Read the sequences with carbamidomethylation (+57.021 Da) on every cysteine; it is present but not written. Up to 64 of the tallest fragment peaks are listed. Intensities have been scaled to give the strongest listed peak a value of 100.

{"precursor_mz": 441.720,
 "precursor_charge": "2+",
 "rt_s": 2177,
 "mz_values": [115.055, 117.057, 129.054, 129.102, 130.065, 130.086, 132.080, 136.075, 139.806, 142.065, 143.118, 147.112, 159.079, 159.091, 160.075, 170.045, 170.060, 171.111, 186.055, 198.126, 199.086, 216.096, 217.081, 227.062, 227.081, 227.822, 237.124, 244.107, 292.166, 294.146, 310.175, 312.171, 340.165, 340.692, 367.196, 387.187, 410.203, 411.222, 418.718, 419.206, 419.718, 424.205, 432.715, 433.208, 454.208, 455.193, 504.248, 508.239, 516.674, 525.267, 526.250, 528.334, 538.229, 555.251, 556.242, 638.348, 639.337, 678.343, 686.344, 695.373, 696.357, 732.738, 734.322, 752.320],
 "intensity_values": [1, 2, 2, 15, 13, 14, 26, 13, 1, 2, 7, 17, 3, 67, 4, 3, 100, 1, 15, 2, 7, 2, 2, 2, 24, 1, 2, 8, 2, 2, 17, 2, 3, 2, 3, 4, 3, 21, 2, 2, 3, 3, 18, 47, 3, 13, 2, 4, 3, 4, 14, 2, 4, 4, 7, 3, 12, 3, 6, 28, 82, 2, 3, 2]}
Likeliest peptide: WGIN[Deamidated]TYK - near certain
Molecular formula: C42H59N9O12
Bond coverage: 6 of 6
Protein: Arfaptin-2 (ARFIP2, P53365)
Protein's organism: Homo sapiens
Precursor neutral mass: 881.425 Da
Peak assignments: 696.357 y6, 159.091 W immonium, 433.208 parent-NH3(2+), 411.222 y3, 432.715 parent-H2O(2+), 310.175 y2, 147.112 y1, 129.102 y1-H2O, 526.250 y4, 130.086 y1-NH3, 455.193 b4-NH3, 136.075 Y immonium, 639.337 y5, 244.107 b2, 556.242 b5-NH3, 143.118 int GI-CO, 508.239 y4-H2O, 387.187 int GIN[Deamidated]T, 555.251 b5-H2O, 454.208 b4-H2O, 678.343 y6-H2O, 340.165 y6-NH3(2+), 292.166 y2-H2O, 217.081 int N[Deamidated]T, 171.111 int GI

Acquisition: Organism: Homo sapiens. The digest was prepared with trypsin. Peptide fragmentation: HCD.